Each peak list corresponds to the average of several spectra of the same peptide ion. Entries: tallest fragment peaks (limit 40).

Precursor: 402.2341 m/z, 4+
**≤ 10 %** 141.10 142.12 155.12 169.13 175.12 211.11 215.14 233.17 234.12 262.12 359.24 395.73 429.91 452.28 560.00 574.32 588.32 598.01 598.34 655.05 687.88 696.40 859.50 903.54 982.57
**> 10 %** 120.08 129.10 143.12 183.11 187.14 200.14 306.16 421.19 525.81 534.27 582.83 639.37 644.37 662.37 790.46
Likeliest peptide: TLNLNFIKKLDMR (99%)
Modified residues: none
Chemical formula: C72H124N20O19S
Calculated monoisotopic mass: 1604.9072 Da
Species: Escherichia coli
Stretches of unproven order: T1-L2
Peak identities:
  120.08 immonium F
  175.12 y1
  187.14 a2
  215.14 b2
  234.12 int. NF-CO
  262.12 int. NF
  306.16 y2
  395.73 y6^2+
  421.19 y3
  452.28 y7^2+
  525.81 y8^2+
  534.27 y4
  574.32 y9-NH3^2+
  582.83 y9^2+
  639.37 y10^2+
  662.37 y5
  687.88 y11-NH3^2+
  696.40 y11^2+
  790.46 y6
  903.54 y7

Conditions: The sample material stems from Escherichia coli. The spectra were recorded with HCD fragmentation.